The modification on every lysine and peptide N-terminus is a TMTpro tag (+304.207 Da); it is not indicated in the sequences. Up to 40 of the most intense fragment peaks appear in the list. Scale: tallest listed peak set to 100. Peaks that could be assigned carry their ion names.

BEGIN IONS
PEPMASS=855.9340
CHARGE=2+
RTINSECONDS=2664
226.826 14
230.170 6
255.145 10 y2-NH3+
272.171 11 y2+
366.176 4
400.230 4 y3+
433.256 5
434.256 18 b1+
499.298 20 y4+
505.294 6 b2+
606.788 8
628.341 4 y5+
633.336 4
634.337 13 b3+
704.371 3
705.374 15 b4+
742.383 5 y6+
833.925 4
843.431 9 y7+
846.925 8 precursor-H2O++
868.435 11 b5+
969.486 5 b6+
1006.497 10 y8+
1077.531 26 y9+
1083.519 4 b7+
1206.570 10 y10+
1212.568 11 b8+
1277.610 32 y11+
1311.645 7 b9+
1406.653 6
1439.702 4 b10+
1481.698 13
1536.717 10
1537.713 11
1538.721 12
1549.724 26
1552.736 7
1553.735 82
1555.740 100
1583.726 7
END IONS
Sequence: EAEAYTNEVQPR 99%
Monoisotopic mass: 1709.8545 Da
Precursor error: -0.6 ppm
Bonds covered: 10 of 11
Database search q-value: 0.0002

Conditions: Peptides were generated by digestion with trypsin. MS used: Orbitrap Fusion Lumos.